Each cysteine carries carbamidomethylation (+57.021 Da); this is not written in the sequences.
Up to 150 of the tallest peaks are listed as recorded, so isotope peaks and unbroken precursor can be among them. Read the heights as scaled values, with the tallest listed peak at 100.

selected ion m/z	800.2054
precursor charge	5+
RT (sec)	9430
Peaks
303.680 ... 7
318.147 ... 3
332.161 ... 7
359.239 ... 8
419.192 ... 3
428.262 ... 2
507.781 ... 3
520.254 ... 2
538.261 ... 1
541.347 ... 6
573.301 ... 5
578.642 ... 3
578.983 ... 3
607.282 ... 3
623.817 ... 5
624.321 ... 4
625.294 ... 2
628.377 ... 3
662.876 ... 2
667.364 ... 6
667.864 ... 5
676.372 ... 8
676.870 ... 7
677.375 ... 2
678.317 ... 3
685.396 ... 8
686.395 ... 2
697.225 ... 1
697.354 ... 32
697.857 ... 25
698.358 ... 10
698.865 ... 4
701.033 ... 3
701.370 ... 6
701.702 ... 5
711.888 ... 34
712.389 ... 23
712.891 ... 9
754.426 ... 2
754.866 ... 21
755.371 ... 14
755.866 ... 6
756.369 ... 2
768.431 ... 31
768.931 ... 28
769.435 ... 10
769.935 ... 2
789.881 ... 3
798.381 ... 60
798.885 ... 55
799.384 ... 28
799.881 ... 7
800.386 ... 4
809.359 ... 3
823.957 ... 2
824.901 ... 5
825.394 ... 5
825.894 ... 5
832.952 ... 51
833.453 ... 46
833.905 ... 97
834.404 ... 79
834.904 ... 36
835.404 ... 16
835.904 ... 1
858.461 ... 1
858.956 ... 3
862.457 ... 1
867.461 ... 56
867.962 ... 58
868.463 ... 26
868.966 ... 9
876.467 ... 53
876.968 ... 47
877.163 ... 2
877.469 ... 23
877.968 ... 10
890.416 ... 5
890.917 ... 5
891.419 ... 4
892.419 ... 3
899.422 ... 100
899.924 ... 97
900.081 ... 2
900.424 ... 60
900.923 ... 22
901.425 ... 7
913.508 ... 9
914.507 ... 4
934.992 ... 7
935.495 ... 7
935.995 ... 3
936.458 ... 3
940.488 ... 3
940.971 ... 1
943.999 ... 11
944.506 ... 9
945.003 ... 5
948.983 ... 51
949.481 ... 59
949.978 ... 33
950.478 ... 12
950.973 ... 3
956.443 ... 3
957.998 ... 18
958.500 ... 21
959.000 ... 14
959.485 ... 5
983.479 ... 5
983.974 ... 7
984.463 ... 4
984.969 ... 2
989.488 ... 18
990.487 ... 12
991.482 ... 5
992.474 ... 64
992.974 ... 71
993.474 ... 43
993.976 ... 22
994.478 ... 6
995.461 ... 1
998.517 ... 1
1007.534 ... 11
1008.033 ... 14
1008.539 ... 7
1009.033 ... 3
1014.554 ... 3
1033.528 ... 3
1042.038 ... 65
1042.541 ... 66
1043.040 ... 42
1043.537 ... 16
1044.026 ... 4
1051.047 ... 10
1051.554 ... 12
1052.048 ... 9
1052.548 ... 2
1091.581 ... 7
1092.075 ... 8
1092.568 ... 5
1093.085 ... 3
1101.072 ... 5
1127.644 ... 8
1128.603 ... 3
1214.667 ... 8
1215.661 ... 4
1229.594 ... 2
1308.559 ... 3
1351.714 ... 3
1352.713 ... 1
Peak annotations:
y3 359.239
y8 989.488
y9++ 573.301
y10++ 623.817
y11++ 697.354
y12++ 754.866
y13++ 798.381
y14++ 833.905
y15++ 899.422
y17++ 992.474
b4 428.262
b5 541.347
b6 628.377
b7 685.396
b9 913.508
b10 1014.554
b10++ 507.781
b11 1127.644
b12 1214.667
b13++ 676.372
b14++ 711.888
b15++ 768.431
b16++ 832.952
b17++ 876.467
b18++ 957.998
b19++ 1007.534
b20++ 1051.047
b20+++ 701.033
y10-NH3 1229.594
y13-NH3++ 789.881
y14-H2O++ 824.901
y15-H2O++ 890.416
y17-H2O++ 983.479
b13-H2O++ 667.364
b17-H2O++ 867.461
b18-H2O++ 948.983
b19-H2O++ 998.517
b20-H2O++ 1042.038
b21-H2O++ 1091.581
int SVM 318.147
int DFTR 520.254
y10++ 13C 624.321
b13-H2O++ 13C 667.864
b13++ 13C 676.870
b13++ 13C2 677.375
b7 13C 686.395
y11++ 13C 697.857
y11++ 13C2 698.358
y11++ 13C3 698.865
b20+++ 13C 701.370
b20+++ 13C2 701.702
b14++ 13C 712.389
b14++ 13C2 712.891
y12++ 13C 755.371
y12++ 13C2 755.866
y12++ 13C3 756.369
b15++ 13C 768.931
b15++ 13C2 769.435
b15++ 13C3 769.935
y13++ 13C 798.885
y13++ 13C2 799.384
y13++ 13C3 799.881
b16++ 13C 833.453
y14++ 13C 834.404
y14++ 13C2 834.904
y14++ 13C3 835.404
b17-H2O++ 13C 867.962
b17-H2O++ 13C2 868.463
b17-H2O++ 13C3 868.966
b17++ 13C 876.968
b17++ 13C2 877.469
b17++ 13C3 877.968
y15-H2O++ 13C 890.917
y15-H2O++ 13C2 891.419
y15++ 13C 899.924
y15++ 13C2 900.424
y15++ 13C3 900.923
b9 13C 914.507
b18-H2O++ 13C 949.481
b18-H2O++ 13C2 949.978
b18-H2O++ 13C3 950.478
b18++ 13C 958.500
b18++ 13C2 959.000
y17-H2O++ 13C 983.974
y8 13C 990.487
y8 13C2 991.482
y17++ 13C 992.974
y17++ 13C2 993.474
y17++ 13C3 993.976
b19++ 13C 1008.033
b19++ 13C2 1008.539
b19++ 13C3 1009.033
b20-H2O++ 13C 1042.541
b20-H2O++ 13C2 1043.040
b20-H2O++ 13C3 1043.537
b20++ 13C 1051.554
b20++ 13C2 1052.048
b20++ 13C3 1052.548
b21-H2O++ 13C 1092.075
b21-H2O++ 13C2 1092.568
b12 13C 1215.661
Assignment: RTVALSGLDTLSHALESYVSVMASDFTRPWSMEAIR (secure)
PTMs: none | Error: +0.8 ppm | Share of listed intensity explained: 93% | Backbone bonds with an ion: 25 of 35 | Protein: Aldehyde-alcohol dehydrogenase (adhE, A0AAX1K2M4) | Location: 669-704 | Observed mass: 3995.991 Da | Residues whose order the peaks leave open: R1-A4, L8-D9, P29-E33, A34-R36

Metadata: Organism: Streptococcus mutans serotype C. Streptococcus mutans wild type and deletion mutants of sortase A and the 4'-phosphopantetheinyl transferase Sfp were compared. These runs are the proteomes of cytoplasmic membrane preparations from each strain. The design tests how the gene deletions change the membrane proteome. Experimental condition: material: cytoplasmic membrane; medium: Terleckyj defined medium; genotype: wild type. The protease here was trypsin. Which instrument? Q Exactive HF.